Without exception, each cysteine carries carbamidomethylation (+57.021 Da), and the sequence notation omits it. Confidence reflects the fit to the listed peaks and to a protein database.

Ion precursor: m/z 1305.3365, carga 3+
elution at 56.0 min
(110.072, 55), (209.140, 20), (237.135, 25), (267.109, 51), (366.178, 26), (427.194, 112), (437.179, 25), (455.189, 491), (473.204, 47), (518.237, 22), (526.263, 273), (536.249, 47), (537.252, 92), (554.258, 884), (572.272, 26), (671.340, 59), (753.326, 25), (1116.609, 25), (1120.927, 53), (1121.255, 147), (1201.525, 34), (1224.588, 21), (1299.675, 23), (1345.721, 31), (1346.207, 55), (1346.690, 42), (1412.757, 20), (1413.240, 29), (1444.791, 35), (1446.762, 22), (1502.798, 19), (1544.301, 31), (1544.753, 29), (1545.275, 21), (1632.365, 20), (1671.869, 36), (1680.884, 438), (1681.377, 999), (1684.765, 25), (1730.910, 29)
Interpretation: STEHVPPYDVVPSMRPIILVGPSLKGYEVTDMMQK 0.60
Fragment ions:
(110.072, 55) = H immonium, (209.140, 20) = int(HV-CO), (237.135, 25) = int(HV), (267.109, 51) = int(EH), (366.178, 26) = int(EHV), (427.194, 112) = a4, (437.179, 25) = b4-H2O, (455.189, 491) = b4, (473.204, 47) = int(PPYD), (518.237, 22) = ?, (526.263, 273) = a5, (536.249, 47) = b5-H2O, (537.252, 92) = y4, (554.258, 884) = b5, (572.272, 26) = int(PPYDV), (671.340, 59) = int(PPYDVV), (753.326, 25) = y6, (1116.609, 25) = ?, (1120.927, 53) = ?, (1121.255, 147) = ?, (1201.525, 34) = y10, (1224.588, 21) = b11, (1299.675, 23) = precursor-NH3+++, (1345.721, 31) = y24++, (1346.207, 55) = ?, (1346.690, 42) = ?, (1412.757, 20) = ?, (1413.240, 29) = ?, (1444.791, 35) = y26++, (1446.762, 22) = ?, (1502.798, 19) = ?, (1544.301, 31) = ?, (1544.753, 29) = ?, (1545.275, 21) = ?, (1632.365, 20) = y29++, (1671.869, 36) = y30-H2O++, (1680.884, 438) = y30++, (1681.377, 999) = y30++ isotope, (1684.765, 25) = ?, (1730.910, 29) = ?

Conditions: The sample is from Homo sapiens. Protein digestion was performed with trypsin. Acquired with HCD fragmentation.